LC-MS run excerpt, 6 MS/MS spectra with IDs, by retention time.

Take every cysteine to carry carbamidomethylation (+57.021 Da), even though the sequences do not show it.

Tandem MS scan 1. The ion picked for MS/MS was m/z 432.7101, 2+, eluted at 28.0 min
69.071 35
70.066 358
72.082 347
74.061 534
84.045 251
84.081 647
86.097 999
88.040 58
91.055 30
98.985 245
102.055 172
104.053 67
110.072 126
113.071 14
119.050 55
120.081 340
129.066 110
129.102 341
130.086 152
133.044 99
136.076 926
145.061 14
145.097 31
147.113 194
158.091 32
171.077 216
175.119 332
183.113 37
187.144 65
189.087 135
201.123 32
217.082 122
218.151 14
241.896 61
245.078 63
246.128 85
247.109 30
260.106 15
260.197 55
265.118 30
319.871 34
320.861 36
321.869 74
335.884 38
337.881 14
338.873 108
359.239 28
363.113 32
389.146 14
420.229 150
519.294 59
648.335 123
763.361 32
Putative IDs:
* TDEVCIK, probability 99%
Chemical formula: C35H61N9O14S
Precursor error: -0.3 ppm
Share of listed intensity explained: 55%
Precursor neutral mass: 863.406 Da
Order not shown by the fragments: none
Peak assignments: 72.082 (Imm-V), 74.061 (a1), 84.045 (Imm-E-18), 84.081 (Imm-K-17), 86.097 (Imm-L/I), 88.040 (Imm-D), 102.055 (Imm-E), 129.102 (y1-18), 130.086 (y1-17), 133.044 (Imm-C(cam)), 147.113 (y1), 189.087 (a2), 217.082 (b2), 260.197 (y2), 389.146 (int(EVC)), 420.229 (y3), 519.294 (y4), 648.335 (y5), 763.361 (y6)

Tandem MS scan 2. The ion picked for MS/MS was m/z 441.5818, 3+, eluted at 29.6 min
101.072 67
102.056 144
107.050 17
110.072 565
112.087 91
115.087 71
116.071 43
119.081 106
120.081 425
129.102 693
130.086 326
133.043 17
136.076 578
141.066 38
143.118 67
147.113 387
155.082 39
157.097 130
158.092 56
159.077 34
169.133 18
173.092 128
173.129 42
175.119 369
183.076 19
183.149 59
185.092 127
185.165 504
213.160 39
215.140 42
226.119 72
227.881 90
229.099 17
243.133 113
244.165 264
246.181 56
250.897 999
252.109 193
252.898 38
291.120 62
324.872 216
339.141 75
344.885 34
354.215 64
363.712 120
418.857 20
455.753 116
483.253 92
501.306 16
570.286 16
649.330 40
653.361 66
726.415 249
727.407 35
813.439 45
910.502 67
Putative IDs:
* VIEAPSPQKEPK, probability 99%
Chemical formula: C59H99N15O19
Precursor error: -0.4 ppm
Share of listed intensity explained: 38%
Precursor neutral mass: 1321.724 Da
Order not shown by the fragments: V1-I2, E3-A4, P7-Q8, K9-E10
Peak assignments: 101.072 (Imm-Q), 102.056 (Imm-E), 129.102 (y1-18), 130.086 (y1-17), 147.113 (y1), 185.165 (a2), 213.160 (b2), 244.165 (y2), 354.215 (int(PQK)), 363.712 (y6^2), 455.753 (y8^2), 483.253 (int(PQKE)), 501.306 (y4), 726.415 (y6), 813.439 (y7), 910.502 (y8)

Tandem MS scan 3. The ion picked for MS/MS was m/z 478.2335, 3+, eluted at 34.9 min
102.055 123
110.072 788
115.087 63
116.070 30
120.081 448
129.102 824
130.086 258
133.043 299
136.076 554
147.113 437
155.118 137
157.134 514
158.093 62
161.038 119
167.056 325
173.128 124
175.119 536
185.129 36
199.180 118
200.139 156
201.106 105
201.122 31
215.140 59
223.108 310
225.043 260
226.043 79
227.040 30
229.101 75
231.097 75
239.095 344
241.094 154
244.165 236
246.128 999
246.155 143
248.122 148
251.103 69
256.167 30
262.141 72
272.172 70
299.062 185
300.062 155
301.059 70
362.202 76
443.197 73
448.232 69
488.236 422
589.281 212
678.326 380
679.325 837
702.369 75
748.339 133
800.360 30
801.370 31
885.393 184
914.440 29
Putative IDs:
* ALSYLHEQCSPK, probability 90%
Chemical formula: C62H97N17O20S
Precursor error: -2.1 ppm
Share of listed intensity explained: 37%
Precursor neutral mass: 1431.679 Da
Order not shown by the fragments: A1-L2, S3-L5, E7-S10
Peak assignments: 102.055 (Imm-E), 110.072 (Imm-H), 129.102 (y1-18), 130.086 (y1-17), 133.043 (Imm-C(cam)), 136.076 (Imm-Y), 147.113 (y1), 157.134 (a2), 185.129 (b2), 244.165 (y2), 443.197 (y7^2), 748.339 (y6), 885.393 (y7)

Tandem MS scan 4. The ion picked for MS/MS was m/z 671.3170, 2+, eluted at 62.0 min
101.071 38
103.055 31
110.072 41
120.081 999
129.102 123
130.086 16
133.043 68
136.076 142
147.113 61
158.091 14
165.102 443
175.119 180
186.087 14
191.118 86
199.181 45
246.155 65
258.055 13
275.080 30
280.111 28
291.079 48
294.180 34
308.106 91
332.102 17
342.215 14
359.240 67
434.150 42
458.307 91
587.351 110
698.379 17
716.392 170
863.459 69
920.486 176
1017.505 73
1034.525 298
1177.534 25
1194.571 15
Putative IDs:
* FCNGFEEVLAR, probability 99%
Chemical formula: C59H88N16O18S
Precursor error: +0.8 ppm
Share of listed intensity explained: 70%
From protein: E3 ubiquitin-protein ligase RGLG1 (RGLG1, Q9SS90)
Precursor neutral mass: 1340.619 Da
Order not shown by the fragments: none
Peak assignments: 120.081 (Imm-F), 133.043 (Imm-C(cam)), 158.091 (y1-17), 175.119 (y1), 246.155 (y2), 275.080 (int(CN)), 280.111 (a2), 294.180 (y5^2), 308.106 (b2), 332.102 (int(CNG)), 342.215 (y3-17), 359.240 (y3), 458.307 (y4), 587.351 (y5), 698.379 (y6-18), 716.392 (y6), 863.459 (y7), 920.486 (y8), 1017.505 (y9-17), 1034.525 (y9), 1177.534 (y10-17), 1194.571 (y10)

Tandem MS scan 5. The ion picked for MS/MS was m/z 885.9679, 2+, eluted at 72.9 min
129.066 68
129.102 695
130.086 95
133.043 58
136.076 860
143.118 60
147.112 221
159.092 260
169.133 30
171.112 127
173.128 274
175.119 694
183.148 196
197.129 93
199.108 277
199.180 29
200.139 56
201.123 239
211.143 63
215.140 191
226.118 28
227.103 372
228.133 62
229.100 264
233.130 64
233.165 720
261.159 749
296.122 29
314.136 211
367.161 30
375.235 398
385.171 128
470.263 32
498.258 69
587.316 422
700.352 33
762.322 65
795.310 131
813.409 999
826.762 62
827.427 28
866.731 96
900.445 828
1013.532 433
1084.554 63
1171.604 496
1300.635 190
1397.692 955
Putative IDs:
* IFLPESALSPEPDSLR, probability 99%
Chemical formula: C80H127N19O26
Precursor error: +0.7 ppm
Share of listed intensity explained: 70%
From protein: Probable carboxylesterase 16 (CXE16, Q8LED9)
Precursor neutral mass: 1769.921 Da
Order not shown by the fragments: I1-F2, P10-E11, P12-D13, S14-L15
Peak assignments: 173.128 (int(LS-28)), 175.119 (y1), 183.148 (int(LP-28)), 199.108 (int(PE-28)), 201.123 (int(LS)), 211.143 (int(LP)), 227.103 (int(PE)), 233.165 (a2), 261.159 (b2), 296.122 (int(PES-18)), 314.136 (int(PES)), 375.235 (y3), 385.171 (int(PESA)), 498.258 (y9-18^2), 587.316 (y5), 813.409 (y7), 900.445 (y8), 1013.532 (y9), 1084.554 (y10), 1171.604 (y11), 1300.635 (y12), 1397.692 (y13)

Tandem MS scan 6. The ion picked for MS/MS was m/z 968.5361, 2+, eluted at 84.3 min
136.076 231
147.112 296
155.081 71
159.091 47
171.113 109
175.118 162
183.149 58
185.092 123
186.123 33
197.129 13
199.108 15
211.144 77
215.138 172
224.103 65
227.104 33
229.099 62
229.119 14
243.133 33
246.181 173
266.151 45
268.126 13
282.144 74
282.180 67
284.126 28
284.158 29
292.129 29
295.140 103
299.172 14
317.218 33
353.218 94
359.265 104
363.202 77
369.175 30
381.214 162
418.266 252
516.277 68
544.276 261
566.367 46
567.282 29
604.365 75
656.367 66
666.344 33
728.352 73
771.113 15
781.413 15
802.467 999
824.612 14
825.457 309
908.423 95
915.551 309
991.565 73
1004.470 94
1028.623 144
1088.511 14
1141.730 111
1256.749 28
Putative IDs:
* LGFSSSTDLLLPTSVTGLK, probability 99%
Chemical formula: C87H146N20O29
Precursor error: +0.6 ppm
Share of listed intensity explained: 45%
Precursor neutral mass: 1935.058 Da
Order not shown by the fragments: L1-G2, F3-T7, P12-T13, S14-V15, G17-L18
Peak assignments: 147.112 (y1), 171.113 (b2), 183.149 (int(LP-28)), 199.108 (int(PT)), 211.144 (int(LP)), 229.119 (int(DL)), 292.129 (int(GFS)), 317.218 (y3), 418.266 (y4), 604.365 (y6), 802.467 (y8), 908.423 (b9), 915.551 (y9), 1028.623 (y10), 1141.730 (y11), 1256.749 (y12)

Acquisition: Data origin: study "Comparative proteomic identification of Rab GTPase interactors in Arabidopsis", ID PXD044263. Sampled organism(s): Arabidopsis thaliana. The study sought candidate interactors of post-Golgi Rab GTPases in Arabidopsis roots. GFP-tagged RAB-A5c, RAB-A2a and RAB-G3f were pulled down with anti-GFP beads from crosslinked microsomes, with untagged wild-type Col-0 plants as control, about three replicates per line. Interactor lists were ranked by comparing the proteomes. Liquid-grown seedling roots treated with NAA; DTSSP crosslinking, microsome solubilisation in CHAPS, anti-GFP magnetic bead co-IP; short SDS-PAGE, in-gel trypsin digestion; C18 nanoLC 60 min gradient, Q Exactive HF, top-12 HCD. Sample details: strain: Col-0; material: roots; treatment: naphthyl acetic acid; dose: 5 µM; time: 3 days after treatment (17 days growth); medium: 0.3x Murashige and Skoog, 1% sucrose, liquid; extract: anti-GFP co-immunoprecipitation of crosslinked microsomes. The enzyme used for digestion was trypsin.